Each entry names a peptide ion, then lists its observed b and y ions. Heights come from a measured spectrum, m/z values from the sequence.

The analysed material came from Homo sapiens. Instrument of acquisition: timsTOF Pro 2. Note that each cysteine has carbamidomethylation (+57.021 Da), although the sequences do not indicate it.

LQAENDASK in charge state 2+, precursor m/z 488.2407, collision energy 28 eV
242.150|7383 [b2]
305.182|1538 [y3]
420.209|6768 [y4]
442.230|6768 [b4]
534.252|1692 [y5]
556.273|6768 [b5]
663.294|9536 [y6]
734.332|7998 [y7]
829.369|1692 [b8]
862.390|10000 [y8]

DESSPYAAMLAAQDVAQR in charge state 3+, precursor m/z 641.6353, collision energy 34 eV
245.077|4575 [b2]
303.178|4707 [y2]
332.109|6338 [b3]
374.215|1765 [y3]
394.206|3726 [y7^2]
419.141|4053 [b4]
473.283|7910 [y4]
516.194|2288 [b5]
587.306|2876 [y11^2]
588.310|9673 [y5]
679.257|1569 [b6]
716.369|10000 [y6]
750.294|3464 [b7]
752.883|3137 [y14^2]
787.406|3464 [y7]
796.398|2222 [y15^2]
821.331|1372 [b8]
858.443|7910 [y8]
952.372|1569 [b9]
971.527|4902 [y9]
1065.456|1503 [b10]
1102.567|654 [y10]
1173.604|719 [y11]
1244.642|2744 [y12]

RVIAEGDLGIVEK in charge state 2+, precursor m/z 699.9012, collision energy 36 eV
276.155|4539 [y2]
369.261|5044 [b3]
375.224|3110 [y3]
440.298|2101 [b4]
488.308|1848 [y4]
545.329|1765 [y5]
569.341|3193 [b5]
658.413|10000 [y6]
741.389|4958 [b7]
830.462|3193 [y8]
854.473|2269 [b8]
911.495|5376 [b9]
1024.579|4119 [b10]
1123.647|2688 [b11]
1252.690|1008 [b12]

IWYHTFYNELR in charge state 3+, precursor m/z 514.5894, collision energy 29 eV
288.203|4888 [y2]
300.650|8335 [b4^2]
351.174|6221 [b5^2]
417.246|4556 [y3]
421.214|3889 [y6^2]
463.234|5444 [b3]
531.289|10000 [y4]
540.267|7666 [y8^2]
563.261|2556 [b8^2]
600.293|8999 [b4]
621.799|6333 [y9^2]
627.783|2333 [b9^2]
684.325|5776 [b10^2]
694.352|7891 [y5]
701.341|8667 [b5]
714.838|6113 [y10^2]
841.420|4111 [y6]
942.468|3889 [y7]
1011.472|1333 [b7]
1079.527|2666 [y8]

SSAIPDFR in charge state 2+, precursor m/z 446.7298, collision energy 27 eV
246.108|1445 [b3]
322.187|10000 [y2]
437.214|4578 [y3]
534.267|7832 [y4]
647.351|6504 [y5]
718.388|6987 [y6]

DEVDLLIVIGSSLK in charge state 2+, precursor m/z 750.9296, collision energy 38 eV
245.077|7222 [b2]
344.145|1852 [b3]
347.229|2222 [y3]
434.261|6479 [y4]
459.172|6113 [b4]
491.282|7593 [y5]
572.256|3889 [b5]
604.366|5557 [y6]
685.340|6479 [b6]
703.435|10000 [y7]
798.424|2037 [b7]
816.519|9629 [y8]
929.603|7222 [y9]
1157.714|3889 [y11]

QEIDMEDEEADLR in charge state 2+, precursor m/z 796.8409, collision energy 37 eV
258.108|2803 [b2]
288.203|3789 [y2]
371.193|10000 [b3]
403.230|4546 [y3]
474.267|3257 [y4]
486.219|3484 [b4]
603.310|6362 [y5]
617.260|1666 [b5]
732.352|3181 [y6]
847.379|4092 [y7]
976.422|3560 [y8]
1107.462|909 [y9]
1222.489|985 [y10]
1305.479|3711 [b11]

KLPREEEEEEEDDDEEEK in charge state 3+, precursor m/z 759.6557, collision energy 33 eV
276.155|3940 [y2]
377.216|5908 [b6^2]
405.198|3030 [y3]
506.259|4092 [b8^2]
534.241|7271 [y4]
570.780|7119 [b9^2]
635.302|8940 [b10^2]
649.268|6060 [y5]
699.823|7422 [b11^2]
757.336|9849 [b12^2]
764.294|3181 [y6]
879.321|3333 [y7]
969.864|7729 [y15^2]
1001.406|1818 [b16^2]
1008.364|3333 [y8]
1018.390|10000 [y16^2]
1065.927|7119 [b17^2]
1074.932|4092 [y17^2]
1137.407|1515 [y9]